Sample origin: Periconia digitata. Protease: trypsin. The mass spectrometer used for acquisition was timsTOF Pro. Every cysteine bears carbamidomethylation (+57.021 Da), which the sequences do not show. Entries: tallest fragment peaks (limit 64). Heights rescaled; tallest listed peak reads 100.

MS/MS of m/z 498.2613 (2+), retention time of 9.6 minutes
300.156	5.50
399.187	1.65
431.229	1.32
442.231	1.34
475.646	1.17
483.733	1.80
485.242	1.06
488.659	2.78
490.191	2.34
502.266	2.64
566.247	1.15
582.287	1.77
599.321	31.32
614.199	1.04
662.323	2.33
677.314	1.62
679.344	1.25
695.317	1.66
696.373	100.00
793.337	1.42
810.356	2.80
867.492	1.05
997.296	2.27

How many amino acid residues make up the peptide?
9 residues in total.

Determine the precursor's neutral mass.
994.508 Da, which is the difference m/z − 1.00728 multiplied by 2.

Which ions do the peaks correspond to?
431.229 (y3), 502.266 (y4), 599.321 (y5), 696.373 (y6), 300.156 (b3), 485.242 (y4-NH3), 582.287 (y5-NH3), 679.344 (y6-NH3)

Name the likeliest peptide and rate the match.
EGIPPAQQR [almost certain, 99%]

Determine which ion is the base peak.
The signal at m/z 696.373 corresponds to y6, namely the last 6 residues (PPAQQR), charge 1+.